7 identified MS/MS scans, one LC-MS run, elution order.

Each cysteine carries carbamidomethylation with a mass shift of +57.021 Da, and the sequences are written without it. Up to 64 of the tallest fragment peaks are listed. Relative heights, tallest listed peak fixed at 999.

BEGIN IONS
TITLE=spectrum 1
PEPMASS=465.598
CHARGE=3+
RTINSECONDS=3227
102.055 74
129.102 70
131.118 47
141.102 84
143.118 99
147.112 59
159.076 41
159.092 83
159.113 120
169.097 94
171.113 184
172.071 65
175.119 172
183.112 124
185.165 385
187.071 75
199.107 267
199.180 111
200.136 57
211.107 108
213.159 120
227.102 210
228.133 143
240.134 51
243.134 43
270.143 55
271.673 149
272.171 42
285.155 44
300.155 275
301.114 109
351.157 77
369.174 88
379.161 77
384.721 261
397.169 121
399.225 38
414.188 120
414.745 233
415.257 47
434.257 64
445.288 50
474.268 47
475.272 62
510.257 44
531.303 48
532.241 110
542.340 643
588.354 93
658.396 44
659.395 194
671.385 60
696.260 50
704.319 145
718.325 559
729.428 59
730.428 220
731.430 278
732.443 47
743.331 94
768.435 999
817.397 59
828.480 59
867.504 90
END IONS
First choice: LNGELVPEPAAKR via the M+1 peak (near certain, 99%)
Fragment annotation: y7 at 768.435, y5 at 542.340, int. GEL at 300.155, y7^2 at 384.721, y1 at 175.119, y5^2 at 271.673, b2 at 228.133, b4-NH3 at 397.169, int. NGE at 301.114, b2-NH3 at 211.107, y8 at 867.504, int. EPAA at 369.174, imm E at 102.055, y8^2 at 434.257, y6 at 671.385, int. PAA at 240.134, y4 at 445.288, b3 at 285.155, b5-NH3 at 510.257, int. GELV at 399.225

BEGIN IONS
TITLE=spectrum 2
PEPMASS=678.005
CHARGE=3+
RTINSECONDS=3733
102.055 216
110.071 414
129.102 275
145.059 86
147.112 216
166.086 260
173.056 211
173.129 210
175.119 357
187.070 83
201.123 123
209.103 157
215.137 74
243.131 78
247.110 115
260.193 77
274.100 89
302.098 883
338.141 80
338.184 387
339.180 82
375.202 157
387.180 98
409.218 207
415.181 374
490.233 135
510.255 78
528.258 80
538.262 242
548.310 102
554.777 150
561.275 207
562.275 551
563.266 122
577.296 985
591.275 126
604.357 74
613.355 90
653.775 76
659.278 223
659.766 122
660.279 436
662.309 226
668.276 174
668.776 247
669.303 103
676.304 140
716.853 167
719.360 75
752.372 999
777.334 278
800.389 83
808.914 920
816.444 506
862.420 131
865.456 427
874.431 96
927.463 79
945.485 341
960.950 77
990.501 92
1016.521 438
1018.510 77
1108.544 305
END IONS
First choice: DGELIAIREEKDATDAER via the M+1 peak (near certain, 99%)
Fragment annotation: y13^2 at 752.372, y14^2 at 808.914, b3 at 302.098, y15^2 at 865.456, b4 at 415.181, y1 at 175.119, y7 at 777.334, y6 at 662.309, imm E at 102.055, b2 at 173.056, y12^2 at 716.853, y3 at 375.202, y5 at 591.275, a3 at 274.100, a2 at 145.059, int. GE at 187.070, b5-H2O at 510.255

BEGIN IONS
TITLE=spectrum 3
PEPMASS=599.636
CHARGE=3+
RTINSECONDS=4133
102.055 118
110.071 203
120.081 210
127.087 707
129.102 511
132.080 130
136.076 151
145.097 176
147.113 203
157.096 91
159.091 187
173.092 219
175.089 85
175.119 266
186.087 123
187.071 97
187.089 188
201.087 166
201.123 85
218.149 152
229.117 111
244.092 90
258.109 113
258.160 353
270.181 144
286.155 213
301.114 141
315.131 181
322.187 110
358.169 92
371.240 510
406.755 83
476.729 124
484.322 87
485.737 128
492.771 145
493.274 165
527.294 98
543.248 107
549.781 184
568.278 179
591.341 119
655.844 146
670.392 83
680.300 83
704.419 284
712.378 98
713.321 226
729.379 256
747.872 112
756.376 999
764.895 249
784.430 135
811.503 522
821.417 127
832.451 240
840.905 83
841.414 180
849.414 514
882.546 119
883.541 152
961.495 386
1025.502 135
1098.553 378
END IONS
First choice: VWGENIHETTNEIVR (very likely, 90%)
Fragment annotation: y13^2 at 756.376, y14^2 at 849.414, y8 at 961.495, y9 at 1098.553, a2 at 258.160, y1 at 175.119, y7 at 832.451, b2 at 286.155, imm H at 110.071, imm W at 159.091, y9^2 at 549.781, int. GEN at 301.114, imm E at 102.055, y14-NH3^2 at 840.905

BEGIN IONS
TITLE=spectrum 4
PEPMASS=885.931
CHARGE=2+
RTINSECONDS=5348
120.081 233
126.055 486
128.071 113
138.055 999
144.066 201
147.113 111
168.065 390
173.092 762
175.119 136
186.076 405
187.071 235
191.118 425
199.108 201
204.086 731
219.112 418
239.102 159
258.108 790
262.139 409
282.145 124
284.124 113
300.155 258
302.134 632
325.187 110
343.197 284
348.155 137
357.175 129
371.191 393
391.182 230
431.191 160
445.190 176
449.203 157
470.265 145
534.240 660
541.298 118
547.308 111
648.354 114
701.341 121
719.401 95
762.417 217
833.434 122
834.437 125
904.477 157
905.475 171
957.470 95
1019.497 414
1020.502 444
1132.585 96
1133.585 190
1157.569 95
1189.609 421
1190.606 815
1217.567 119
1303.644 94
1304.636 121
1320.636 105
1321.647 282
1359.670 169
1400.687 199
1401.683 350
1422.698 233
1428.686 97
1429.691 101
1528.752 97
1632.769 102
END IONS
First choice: AFETMGLDANATSAEIK via the M+2 peak (near certain, 99%)
Fragment annotation: y12 M+1 at 1190.606, y10 M+1 at 1020.502, a2 at 191.118, y12 at 1189.609, b2 at 219.112, y10 at 1019.497, y13 M+1 at 1321.647, imm F at 120.081, y11 M+1 at 1133.585, y9 M+1 at 905.475, b4-H2O at 431.191, y9 at 904.477, b4 at 449.203, b3 at 348.155, y8 M+1 at 834.437, y8 at 833.434, y6 at 648.354, y1 at 147.113, y5 at 547.308, y13 at 1320.636, y11 at 1132.585, y7 at 719.401

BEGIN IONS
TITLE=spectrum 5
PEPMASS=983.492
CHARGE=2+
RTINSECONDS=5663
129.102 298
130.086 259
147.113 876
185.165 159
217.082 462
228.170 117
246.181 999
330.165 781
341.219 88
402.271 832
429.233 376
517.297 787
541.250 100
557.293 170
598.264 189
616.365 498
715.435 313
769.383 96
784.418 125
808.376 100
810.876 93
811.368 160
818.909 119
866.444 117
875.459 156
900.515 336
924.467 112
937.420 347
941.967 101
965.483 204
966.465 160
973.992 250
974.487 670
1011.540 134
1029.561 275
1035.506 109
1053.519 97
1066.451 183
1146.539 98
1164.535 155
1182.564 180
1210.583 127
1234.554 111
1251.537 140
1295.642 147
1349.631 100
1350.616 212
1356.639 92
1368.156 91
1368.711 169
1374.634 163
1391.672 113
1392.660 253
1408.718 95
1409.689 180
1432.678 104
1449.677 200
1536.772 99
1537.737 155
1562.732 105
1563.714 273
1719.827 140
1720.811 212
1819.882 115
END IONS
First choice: SEIVQNLEEGQVVDGVVK with an aluminium ion in place of three protons (+23.958 Da) (unlocalised) (very likely, 90%)
Fragment annotation: y2 at 246.181, y1 at 147.113, y4 at 402.271, y5 at 517.297, b3 at 330.165, precursor-H2O^2 at 974.487, y6 at 616.365, b2 at 217.082, b4 at 429.233, b8 at 937.420, y9 at 900.515, y7 at 715.435, y1-H2O at 129.102, y10 at 1029.561, y1-NH3 at 130.086, y13-NH3 at 1392.660, b16 at 1720.811, b12 at 1350.616, b13 at 1449.677, b9 at 1066.451, y11 at 1182.564, y13 at 1409.689, b5 at 557.293, y16^2 at 875.459, y14 at 1537.737, y11-H2O at 1164.535, y12 at 1295.642, b11 at 1251.537, y10-H2O at 1011.540, b7 at 784.418, y15^2 at 818.909, y2-H2O at 228.170, y16-H2O^2 at 866.444, b17 at 1819.882, y13-H2O at 1391.672, y14^2 at 769.383, int. IVQ at 341.219

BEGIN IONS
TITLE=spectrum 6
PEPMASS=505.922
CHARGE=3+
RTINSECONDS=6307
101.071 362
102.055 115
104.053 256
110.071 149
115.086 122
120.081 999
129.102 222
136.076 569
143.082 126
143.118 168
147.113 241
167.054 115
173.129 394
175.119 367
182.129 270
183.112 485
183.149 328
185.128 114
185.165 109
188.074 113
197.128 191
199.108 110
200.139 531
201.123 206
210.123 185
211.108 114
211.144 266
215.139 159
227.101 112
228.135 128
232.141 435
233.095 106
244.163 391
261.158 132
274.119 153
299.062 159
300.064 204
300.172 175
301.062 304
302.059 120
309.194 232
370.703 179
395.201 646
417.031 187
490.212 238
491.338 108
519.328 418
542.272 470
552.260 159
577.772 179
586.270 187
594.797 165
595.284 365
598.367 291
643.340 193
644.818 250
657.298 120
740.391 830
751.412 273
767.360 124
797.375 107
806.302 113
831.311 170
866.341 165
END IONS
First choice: QVVPLIGQDFYGR with an aluminium ion in place of three protons (+23.958 Da) (unlocalised) (very likely, 90%)
Fragment annotation: imm F at 120.081, y3 at 395.201, imm Y at 136.076, a2 at 200.139, y4 at 542.272, y2 at 232.141, b5-H2O at 519.328, y1 at 175.119, y10^2 at 595.284, a1 at 101.071, int. PL-CO at 183.149, int. PL at 211.144, y11^2 at 644.818, y8^2 at 490.212, b3-H2O at 309.194, int. VP at 197.128, b2-H2O at 210.123, y7 at 866.341, b2 at 228.135, b2-NH3 at 211.108

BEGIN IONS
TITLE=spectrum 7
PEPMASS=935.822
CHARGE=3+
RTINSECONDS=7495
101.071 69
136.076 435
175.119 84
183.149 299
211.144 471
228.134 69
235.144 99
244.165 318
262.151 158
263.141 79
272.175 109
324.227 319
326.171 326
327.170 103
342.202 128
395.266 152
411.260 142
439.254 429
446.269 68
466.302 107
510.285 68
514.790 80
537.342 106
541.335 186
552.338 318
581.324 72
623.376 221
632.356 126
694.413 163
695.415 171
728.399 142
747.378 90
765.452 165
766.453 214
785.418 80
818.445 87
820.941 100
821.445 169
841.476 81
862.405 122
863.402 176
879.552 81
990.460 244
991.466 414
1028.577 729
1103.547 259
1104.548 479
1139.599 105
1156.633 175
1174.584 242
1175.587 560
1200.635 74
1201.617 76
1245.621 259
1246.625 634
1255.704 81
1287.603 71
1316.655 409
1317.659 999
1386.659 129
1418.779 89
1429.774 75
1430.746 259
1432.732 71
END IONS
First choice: WISDLLLDNCGVYVQPINYPTVPK via the M+1 peak (very likely, 90%)
Fragment annotation: y9 at 1028.577, imm Y at 136.076, y2 at 244.165, y5 at 541.335, y10 at 1156.633, b6 at 728.399, b12 at 1386.659, int. DLL at 342.202, a2 at 272.175, y10-NH3 at 1139.599, y12 at 1418.779, y7 at 818.445, b7 at 841.476, y11 at 1255.704, y9^2 at 514.790, y21-H2O^2 at 1200.635, b11 at 1287.603, imm Q at 101.071

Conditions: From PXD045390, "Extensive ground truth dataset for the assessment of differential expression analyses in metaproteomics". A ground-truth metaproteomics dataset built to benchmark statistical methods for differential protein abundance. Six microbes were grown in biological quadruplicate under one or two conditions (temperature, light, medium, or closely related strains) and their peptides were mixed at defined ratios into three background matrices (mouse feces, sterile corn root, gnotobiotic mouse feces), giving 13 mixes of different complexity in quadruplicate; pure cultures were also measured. Protease for the digest: trypsin. The mass spectrometer used was Orbitrap Exploris 480, with HCD as the fragmentation method.